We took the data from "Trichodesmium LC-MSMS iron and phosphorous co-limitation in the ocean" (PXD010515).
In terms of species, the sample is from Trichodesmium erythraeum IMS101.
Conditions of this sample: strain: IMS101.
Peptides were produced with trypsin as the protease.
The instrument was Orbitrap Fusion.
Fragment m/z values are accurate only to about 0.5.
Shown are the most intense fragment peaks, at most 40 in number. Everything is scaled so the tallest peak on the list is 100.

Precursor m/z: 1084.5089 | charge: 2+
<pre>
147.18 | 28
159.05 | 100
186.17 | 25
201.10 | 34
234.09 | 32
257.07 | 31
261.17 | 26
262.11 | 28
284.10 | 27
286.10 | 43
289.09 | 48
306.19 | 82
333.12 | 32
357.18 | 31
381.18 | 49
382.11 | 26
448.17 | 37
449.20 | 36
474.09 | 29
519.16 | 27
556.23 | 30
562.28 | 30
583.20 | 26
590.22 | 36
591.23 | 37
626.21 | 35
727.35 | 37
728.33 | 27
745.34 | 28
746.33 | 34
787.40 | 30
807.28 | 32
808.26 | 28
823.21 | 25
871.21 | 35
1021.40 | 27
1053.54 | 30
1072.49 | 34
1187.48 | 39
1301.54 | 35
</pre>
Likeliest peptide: WFNAATILM(+15.99)DDEHNIFSK - 90%
Precursor mass error: -0.6 ppm | Share of listed intensity explained: 29% | Bonds covered: 8 of 17 | Source protein: Ethyl tert-butyl ether degradation EthD (Tery_5021, Q10UZ1) | Protein positions: 107-124 | Protein's organism: Trichodesmium erythraeum | Measured neutral mass: 2167.003 Da
Annotation:
<pre>
147.18 | 28 <y1>
159.05 | 100 <none>
186.17 | 25 <none>
201.10 | 34 <none>
234.09 | 32 <y2>
257.07 | 31 <none>
261.17 | 26 <none>
262.11 | 28 <none>
284.10 | 27 <none>
286.10 | 43 <none>
289.09 | 48 <none>
306.19 | 82 <a2>
333.12 | 32 <none>
357.18 | 31 <none>
381.18 | 49 <y3>
382.11 | 26 <none>
448.17 | 37 <b3>
449.20 | 36 <none>
474.09 | 29 <none>
519.16 | 27 <b4>
556.23 | 30 <none>
562.28 | 30 <a5>
583.20 | 26 <none>
590.22 | 36 <b5>
591.23 | 37 <none>
626.21 | 35 <y10++>
727.35 | 37 <none>
728.33 | 27 <none>
745.34 | 28 <y6>
746.33 | 34 <none>
787.40 | 30 <b7-NH3>
807.28 | 32 <none>
808.26 | 28 <none>
823.21 | 25 <none>
871.21 | 35 <none>
1021.40 | 27 <none>
1053.54 | 30 <none>
1072.49 | 34 <none>
1187.48 | 39 <none>
1301.54 | 35 <none>
</pre>